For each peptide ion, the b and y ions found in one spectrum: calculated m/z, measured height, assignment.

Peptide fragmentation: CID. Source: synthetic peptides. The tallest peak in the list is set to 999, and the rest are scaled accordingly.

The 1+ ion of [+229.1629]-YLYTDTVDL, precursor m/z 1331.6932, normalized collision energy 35
BEGIN PEAKS
<393.234, 40> = b_1
<506.318, 110> = b_2
<669.381, 150> = b_3
<770.429, 100> = b_4
<885.456, 669> = b_5
<986.503, 300> = b_6
<1085.572, 450> = b_7
<1200.599, 999> = b_8
END PEAKS

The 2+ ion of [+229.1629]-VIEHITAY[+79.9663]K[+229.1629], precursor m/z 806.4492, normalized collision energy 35
BEGIN PEAKS
<329.239, 340> = b_1
<376.276, 290> = y_1
<442.323, 240> = b_2
<497.300, 10> = b_7^2
<521.270, 50> = y_6^2
<571.365, 649> = b_3
<618.815, 30> = b_8^2
<619.305, 300> = y_2
<642.334, 60> = y_8^2
<690.343, 300> = y_3
<708.424, 699> = b_4
<791.390, 999> = y_4
<821.508, 609> = b_5
<904.474, 390> = y_5
<922.556, 150> = b_6
<993.593, 140> = b_7
<1041.533, 529> = y_6
<1170.576, 80> = y_7
<1236.623, 130> = b_8
<1283.660, 340> = y_8
END PEAKS

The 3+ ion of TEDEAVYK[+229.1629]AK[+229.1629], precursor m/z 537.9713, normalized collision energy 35
BEGIN PEAKS
<231.098, 90> = b_2
<346.124, 60> = b_3
<376.276, 290> = y_1
<402.789, 330> = y_3^2
<447.313, 709> = y_2
<475.167, 90> = b_4
<484.321, 999> = y_4^2
<533.855, 120> = y_5^2
<546.204, 60> = b_5
<569.373, 230> = y_6^2
<583.301, 519> = b_8^2
<618.819, 330> = b_9^2
<633.895, 160> = y_7^2
<645.273, 220> = b_6
<691.408, 529> = y_8^2
<808.336, 50> = b_7
END PEAKS

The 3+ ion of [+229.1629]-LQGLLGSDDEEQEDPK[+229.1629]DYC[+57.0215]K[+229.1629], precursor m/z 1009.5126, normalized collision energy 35
BEGIN PEAKS
<376.276, 30> = y_1
<471.313, 20> = b_2
<528.334, 20> = b_3
<536.306, 20> = y_2
<634.857, 999> = y_6^2
<641.418, 50> = b_4
<692.371, 60> = y_7^2
<699.370, 160> = y_3
<754.502, 70> = b_5
<811.524, 20> = b_6
<814.397, 30> = y_4
<820.921, 30> = y_9^2
<885.443, 20> = y_10^2
<898.556, 10> = b_7
<949.964, 130> = y_11^2
<1013.583, 30> = b_8
<1064.991, 10> = y_13^2
<1107.071, 20> = b_16^2
<1128.610, 100> = b_9
<1137.018, 70> = y_15^2
<1164.584, 200> = b_17^2
<1193.560, 50> = y_16^2
<1257.652, 30> = b_10
<1268.707, 60> = y_6
<1278.612, 30> = y_18^2
<1326.131, 20> = b_19^2
<1342.642, 20> = y_19^2
<1383.734, 20> = y_7
<1386.695, 30> = b_11
<1514.754, 20> = b_12
<1643.796, 40> = b_13
<1758.823, 420> = b_14
END PEAKS

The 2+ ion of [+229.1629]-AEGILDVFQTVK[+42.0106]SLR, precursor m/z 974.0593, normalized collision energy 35
BEGIN PEAKS
<301.207, 50> = b_1
<375.235, 10> = y_3
<430.250, 220> = b_2
<487.271, 180> = b_3
<545.341, 110> = y_4
<600.355, 290> = b_4
<644.409, 110> = y_5
<713.440, 220> = b_5
<730.927, 10> = y_12^2
<745.457, 100> = y_6
<786.945, 20> = b_12^2
<828.466, 949> = b_6
<830.461, 10> = b_13^2
<873.515, 90> = y_7
<927.535, 240> = b_7
<1020.584, 260> = y_8
<1074.603, 140> = b_8
<1119.652, 999> = y_9
<1202.662, 80> = b_9
<1234.679, 280> = y_10
<1303.710, 30> = b_10
<1347.763, 460> = y_11
<1402.778, 70> = b_11
<1460.847, 20> = y_12
<1517.869, 210> = y_13
<1572.883, 20> = b_12
<1646.911, 120> = y_14
<1659.916, 30> = b_13
<1773.000, 10> = b_14
END PEAKS

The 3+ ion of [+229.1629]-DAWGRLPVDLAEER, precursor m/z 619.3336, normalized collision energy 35
BEGIN PEAKS
<175.119, 20> = y_1
<304.162, 330> = y_2
<345.197, 110> = b_1
<408.222, 190> = b_5^2
<416.234, 50> = b_2
<433.204, 20> = y_3
<464.764, 80> = b_6^2
<504.241, 30> = y_4
<513.290, 20> = b_7^2
<562.824, 100> = b_8^2
<599.333, 30> = y_10^2
<602.314, 70> = b_3
<620.338, 30> = b_9^2
<659.335, 40> = b_4
<676.880, 110> = b_10^2
<712.398, 250> = b_11^2
<720.883, 40> = y_12^2
<732.352, 70> = y_6
<756.402, 240> = y_13^2
<776.920, 999> = b_12^2
<815.436, 20> = b_5
<831.421, 20> = y_7
<841.441, 310> = b_13^2
<928.520, 140> = b_6
<1041.557, 50> = y_9
END PEAKS

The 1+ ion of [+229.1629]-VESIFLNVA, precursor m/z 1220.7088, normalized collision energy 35
BEGIN PEAKS
<458.281, 80> = b_2
<545.313, 120> = b_3
<658.397, 230> = b_4
<805.466, 430> = b_5
<918.550, 440> = b_6
<1032.593, 679> = b_7
<1131.661, 999> = b_8
END PEAKS

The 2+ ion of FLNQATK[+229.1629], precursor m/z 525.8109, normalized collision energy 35
BEGIN PEAKS
<261.160, 80> = b_2
<338.713, 10> = y_4^2
<375.203, 130> = b_3
<376.276, 420> = y_1
<395.735, 430> = y_5^2
<452.277, 40> = y_6^2
<477.323, 999> = y_2
<503.261, 240> = b_4
<548.361, 619> = y_3
<574.298, 400> = b_5
<675.346, 100> = b_6
<676.419, 240> = y_4
<790.462, 140> = y_5
END PEAKS

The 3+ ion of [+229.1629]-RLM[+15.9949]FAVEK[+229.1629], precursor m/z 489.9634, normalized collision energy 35
BEGIN PEAKS
<338.216, 333> = y_4^2
<376.276, 999> = y_1
<505.318, 999> = y_2
<546.807, 333> = b_7^2
<604.387, 666> = y_3
END PEAKS

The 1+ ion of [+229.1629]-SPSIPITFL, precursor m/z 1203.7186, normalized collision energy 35
BEGIN PEAKS
<501.287, 260> = b_3
<590.355, 190> = y_5
<614.371, 999> = b_4
<703.439, 20> = y_6
<711.424, 60> = b_5
<824.508, 340> = b_6
<887.524, 270> = y_8
<925.556, 300> = b_7
<1072.624, 370> = b_8
END PEAKS

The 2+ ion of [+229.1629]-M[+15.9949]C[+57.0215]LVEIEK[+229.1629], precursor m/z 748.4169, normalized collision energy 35
BEGIN PEAKS
<376.276, 849> = y_1
<377.206, 190> = b_1
<423.760, 20> = y_5^2
<505.318, 539> = y_2
<537.236, 130> = b_2
<618.402, 999> = y_3
<650.320, 340> = b_3
<846.513, 490> = y_5
<878.431, 569> = b_5
<959.597, 250> = y_6
<991.515, 300> = b_6
<1119.628, 609> = y_7
<1120.558, 559> = b_7
END PEAKS

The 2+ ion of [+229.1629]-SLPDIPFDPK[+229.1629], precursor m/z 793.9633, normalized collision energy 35
BEGIN PEAKS
<317.202, 50> = b_1
<376.276, 50> = y_1
<430.286, 110> = b_2
<473.328, 999> = y_2
<588.355, 20> = y_3
<642.366, 380> = b_4
<755.450, 210> = b_5
<832.477, 150> = y_5
<945.561, 150> = y_6
<999.571, 20> = b_7
<1114.598, 819> = b_8
<1157.640, 110> = y_8
END PEAKS